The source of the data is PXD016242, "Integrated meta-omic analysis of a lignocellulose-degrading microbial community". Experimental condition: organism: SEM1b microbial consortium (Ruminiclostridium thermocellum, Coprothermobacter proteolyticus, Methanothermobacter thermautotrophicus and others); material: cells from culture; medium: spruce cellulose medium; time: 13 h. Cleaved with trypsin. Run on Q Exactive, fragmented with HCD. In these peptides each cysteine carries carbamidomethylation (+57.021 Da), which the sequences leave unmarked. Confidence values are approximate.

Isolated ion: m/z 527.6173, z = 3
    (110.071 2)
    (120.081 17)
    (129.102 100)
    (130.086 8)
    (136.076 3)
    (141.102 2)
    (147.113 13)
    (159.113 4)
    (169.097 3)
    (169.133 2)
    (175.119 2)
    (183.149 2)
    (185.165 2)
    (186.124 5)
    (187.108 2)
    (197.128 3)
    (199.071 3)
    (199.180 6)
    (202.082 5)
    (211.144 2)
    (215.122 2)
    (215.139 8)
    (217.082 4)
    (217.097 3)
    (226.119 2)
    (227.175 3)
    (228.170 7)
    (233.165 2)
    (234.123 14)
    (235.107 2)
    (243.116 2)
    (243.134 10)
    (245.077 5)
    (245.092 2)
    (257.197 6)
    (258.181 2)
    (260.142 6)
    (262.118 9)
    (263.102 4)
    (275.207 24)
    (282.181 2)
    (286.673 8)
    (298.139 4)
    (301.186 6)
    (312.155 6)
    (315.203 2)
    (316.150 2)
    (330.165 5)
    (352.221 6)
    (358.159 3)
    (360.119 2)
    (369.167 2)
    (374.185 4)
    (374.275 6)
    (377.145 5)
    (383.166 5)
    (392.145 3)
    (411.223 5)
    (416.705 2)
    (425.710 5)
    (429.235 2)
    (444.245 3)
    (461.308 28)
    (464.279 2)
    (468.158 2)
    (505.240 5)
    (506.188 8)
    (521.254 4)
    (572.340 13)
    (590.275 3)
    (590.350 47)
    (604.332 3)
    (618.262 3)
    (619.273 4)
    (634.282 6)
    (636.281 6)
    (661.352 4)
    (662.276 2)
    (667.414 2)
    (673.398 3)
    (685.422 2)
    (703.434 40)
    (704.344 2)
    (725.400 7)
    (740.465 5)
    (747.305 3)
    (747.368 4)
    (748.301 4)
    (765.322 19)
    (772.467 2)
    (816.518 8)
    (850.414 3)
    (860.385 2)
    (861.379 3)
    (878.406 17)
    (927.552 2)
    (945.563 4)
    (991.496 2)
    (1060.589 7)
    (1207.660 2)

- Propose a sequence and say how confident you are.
  MKNFDELLESVKK, probability 99%

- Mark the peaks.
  {"immonium F": 120.081, "y1-H2O": 129.102, "y1-NH3": 130.086, "y1": 147.113, "int. SV-CO": 159.113, "int. SV-H2O": 169.097, "int. SV": 187.108, "int. ES-H2O": 199.071, "int. LL-CO": 199.180, "int. EL-CO": 215.139, "int. ES": 217.082, "int. LL": 227.175, "int. VK": 228.170, "int. NF-CO": 234.123, "int. FD-CO": 235.107, "b2-NH3": 243.116, "int. EL": 243.134, "int. DE": 245.077, "y2-H2O": 257.197, "y2-NH3": 258.181, "b2": 260.142, "int. NF": 262.118, "int. FD": 263.102, "y2": 275.207, "y5-H2O(2+)": 286.673, "int. ESV-H2O": 298.139, "int. LES-H2O": 312.155, "int. SVK": 315.203, "int. ESV": 316.150, "int. LES": 330.165, "y6(2+)": 352.221, "int. DEL": 358.159, "b3": 374.185, "y3": 374.275, "int. NFD": 377.145, "b6(2+)": 383.166, "int. FDE": 392.145, "int. LESV": 429.235, "int. ESVK": 444.245, "y4": 461.308, "y8-H2O(2+)": 464.279, "int. KNFD": 505.240, "int. NFDE": 506.188, "b4": 521.254, "y5-H2O": 572.340, "y5": 590.350, "y10(2+)": 604.332, "b5": 636.281, "y11(2+)": 661.352, "y6-H2O": 685.422, "y6": 703.434, "y12(2+)": 725.400, "b6-H2O": 747.305, "b6-NH3": 748.301, "b6": 765.322, "y7": 816.518, "a7": 850.414, "b7-NH3": 861.379, "b7": 878.406, "y8-H2O": 927.552, "y8": 945.563, "b8": 991.496, "y9": 1060.589, "y10": 1207.660}

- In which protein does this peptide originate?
  Phosphate butyryltransferase (ptb2, B5YA15, Coprothermobacter proteolyticus), residues 1 to 13.

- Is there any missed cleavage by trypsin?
  The count is 2, after K2 and K12.

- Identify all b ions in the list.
  b2, b3, b4, b5, b6, b7 and b8.